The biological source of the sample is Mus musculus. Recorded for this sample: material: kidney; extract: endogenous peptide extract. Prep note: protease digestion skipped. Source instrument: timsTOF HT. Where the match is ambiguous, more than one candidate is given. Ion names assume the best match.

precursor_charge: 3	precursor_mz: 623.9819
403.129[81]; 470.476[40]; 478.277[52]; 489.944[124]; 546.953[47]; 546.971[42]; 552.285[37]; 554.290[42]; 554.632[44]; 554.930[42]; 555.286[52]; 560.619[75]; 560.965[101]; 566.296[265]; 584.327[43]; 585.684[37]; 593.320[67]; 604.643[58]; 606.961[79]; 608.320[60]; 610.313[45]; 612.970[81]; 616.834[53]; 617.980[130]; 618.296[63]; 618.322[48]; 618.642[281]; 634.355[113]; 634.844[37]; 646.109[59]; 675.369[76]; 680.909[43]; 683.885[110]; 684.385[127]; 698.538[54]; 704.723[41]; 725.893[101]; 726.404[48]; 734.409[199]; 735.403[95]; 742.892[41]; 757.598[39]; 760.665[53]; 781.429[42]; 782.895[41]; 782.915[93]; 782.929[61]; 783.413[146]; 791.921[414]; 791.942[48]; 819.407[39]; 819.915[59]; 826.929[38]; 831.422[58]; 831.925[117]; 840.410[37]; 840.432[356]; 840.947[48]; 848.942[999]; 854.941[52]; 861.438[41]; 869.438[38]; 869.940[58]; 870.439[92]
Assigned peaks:
| m/z | ion |
|---|---|
| 848.942 | y14(2+) |
| 791.921 | y13(2+) |
| 840.432 | y14-17(2+) |
| 566.296 | y14(3+) |
| 734.409 | y12(2+) |
| 783.413 | y13-17(2+) |
| 617.980 | precursor-18(3+) |
| 684.385 | y11(2+)+i |
| 489.944 | y12(3+) |
| 634.355 | y10(2+) |
| 683.885 | y11(2+) |
| 725.893 | y12-17(2+) |
| 782.915 | y13-18(2+) |
| 870.439 | b14(2+)+2i |
| 403.129 | b3 |
| 675.369 | y11-17(2+) |
| 869.940 | b14(2+)+i |
| 869.438 | b14(2+) |
Peptide: [Acetyl]-MNDTVTIRTRKFMTN
ID confidence: tentative
Alternative assignments: [Acetyl]-MNDTVTLRTRKFMTN [tentative]
These differ only by I and L, which have the same mass.